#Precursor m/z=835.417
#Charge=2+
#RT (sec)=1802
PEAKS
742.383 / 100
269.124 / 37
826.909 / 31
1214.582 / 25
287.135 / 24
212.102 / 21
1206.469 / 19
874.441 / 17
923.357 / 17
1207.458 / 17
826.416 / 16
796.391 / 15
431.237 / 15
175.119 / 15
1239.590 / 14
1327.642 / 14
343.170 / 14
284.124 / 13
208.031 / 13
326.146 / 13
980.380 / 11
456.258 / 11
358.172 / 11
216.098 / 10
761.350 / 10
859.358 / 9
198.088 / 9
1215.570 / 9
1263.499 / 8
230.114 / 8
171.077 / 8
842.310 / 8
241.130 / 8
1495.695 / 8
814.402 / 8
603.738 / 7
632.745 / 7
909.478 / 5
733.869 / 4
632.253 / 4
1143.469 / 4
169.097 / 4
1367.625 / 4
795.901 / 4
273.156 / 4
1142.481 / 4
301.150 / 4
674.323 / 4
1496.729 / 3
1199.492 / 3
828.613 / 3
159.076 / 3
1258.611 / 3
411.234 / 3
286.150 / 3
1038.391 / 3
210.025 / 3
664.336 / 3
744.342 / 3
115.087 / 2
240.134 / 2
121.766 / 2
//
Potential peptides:
  ADRLPNELSGGEQQR: 99%
PTMs: none | Formula: C67H112N24O26 | Monoisotopic mass: 1668.8180 Da | Explained intensity: 53% | Bonds covered: 8 of 14 | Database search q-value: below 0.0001 | Protein's organism: Amycolatopsis mediterranei | Order not fixed by the main ion series: A1-D2, P5-E7, G10-E12
Interpreted peaks: 742.383: y13^2, 826.909: precursor-NH3^2, 1214.582: y11, 212.102: int PN, 874.441: y8, 826.416: precursor-H2O^2, 796.391: b7, 431.237: y3, 175.119: y1, 1239.590: b12, 1327.642: y12, 343.170: b3, 326.146: b3-NH3, 456.258: b4, 761.350: y7, 1495.695: b14, 909.478: b8, 733.869: y13-NH3^2, 674.323: y6, 159.076: a2, 286.150: y2-NH3, 664.336: y12^2, 744.342: y7-NH3

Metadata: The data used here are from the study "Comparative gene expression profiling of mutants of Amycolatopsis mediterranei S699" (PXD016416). This sample is of Amycolatopsis mediterranei S699 origin. Proteome profiling compares wild type Amycolatopsis mediterranei S699 with the mutant DCO#34, which produces 24-desmethylrifamycin B, at 42 h and 96 h of growth to study how rifamycin and its analog are made. A strain that does not produce the analog serves as negative control. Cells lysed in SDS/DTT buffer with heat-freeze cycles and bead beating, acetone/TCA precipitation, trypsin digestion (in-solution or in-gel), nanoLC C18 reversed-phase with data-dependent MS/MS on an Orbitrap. Conditions of this sample: material: cells. Proteins were digested with trypsin. Mass spectrometer: Q Exactive.